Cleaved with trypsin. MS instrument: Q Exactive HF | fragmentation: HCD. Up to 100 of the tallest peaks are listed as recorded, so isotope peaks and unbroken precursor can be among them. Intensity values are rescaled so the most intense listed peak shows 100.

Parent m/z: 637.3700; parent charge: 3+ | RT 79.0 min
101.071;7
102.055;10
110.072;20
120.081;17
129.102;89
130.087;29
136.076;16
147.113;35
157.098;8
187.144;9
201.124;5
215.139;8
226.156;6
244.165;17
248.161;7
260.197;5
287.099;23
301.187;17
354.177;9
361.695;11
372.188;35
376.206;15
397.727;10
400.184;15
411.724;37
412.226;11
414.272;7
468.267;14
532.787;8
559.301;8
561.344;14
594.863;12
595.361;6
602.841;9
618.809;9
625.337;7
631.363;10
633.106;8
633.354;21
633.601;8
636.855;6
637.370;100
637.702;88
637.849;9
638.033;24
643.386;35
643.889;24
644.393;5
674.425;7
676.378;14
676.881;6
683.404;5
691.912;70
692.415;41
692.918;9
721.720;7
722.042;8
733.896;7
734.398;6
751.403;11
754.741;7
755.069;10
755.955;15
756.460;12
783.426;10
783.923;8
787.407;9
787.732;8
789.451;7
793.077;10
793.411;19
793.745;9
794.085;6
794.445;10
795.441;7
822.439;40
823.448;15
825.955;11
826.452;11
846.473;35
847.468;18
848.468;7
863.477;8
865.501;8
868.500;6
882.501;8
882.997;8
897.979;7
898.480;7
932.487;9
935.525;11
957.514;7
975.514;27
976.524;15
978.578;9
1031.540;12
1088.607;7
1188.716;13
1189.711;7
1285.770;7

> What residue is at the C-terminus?
Lysine (K)

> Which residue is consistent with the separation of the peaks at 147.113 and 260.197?
Gap of 113.084 observed, consistent with residue mass 113.084 for leucine or isoleucine (L/I).

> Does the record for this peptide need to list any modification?
Modifications to report: none.

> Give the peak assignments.
147.113 y1+, 260.197 y2+, 865.501 y8+, 978.578 y9+, 1188.716 y11+, 594.863 y11++, 1285.770 y12+, 643.386 y12++, 691.912 y13++, 755.955 y14++, 287.099 b4+, 400.184 b5+, 625.337 b7+, 361.695 b8++, 825.955 b17++, 882.501 b18++, 129.102 y1-H2O+, 130.087 y1-NH3+, 683.404 y13-NH3++, 372.188 a5+, 631.363 parent-H2O+++, 637.370 parent+++, 120.081 imm. F, 595.361 y11++ isotope, 637.702 parent+++ isotope, 638.033 parent+++ 2nd isotope, 643.889 y12++ isotope, 644.393 y12++ 2nd isotope, 692.415 y13++ isotope, 692.918 y13++ 2nd isotope, 756.460 y14++ isotope, 826.452 b17++ isotope, 882.997 b18++ isotope, 1189.711 y11+ isotope

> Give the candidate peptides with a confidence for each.
GGDGIKPPPIIGRFGTSLK (secure, 99%)
Likely co-fragmented peptide: HVRVMAGALEGDIFIGPK (3+), giving 244.165 y2+, 301.187 y3+, 414.272 y4+, 561.344 y5+, 674.425 y6+, 751.403 b7+, 789.451 y7+, 822.439 b8+, 846.473 y8+, 935.525 b9+, 975.514 y9+, 1088.607 y10+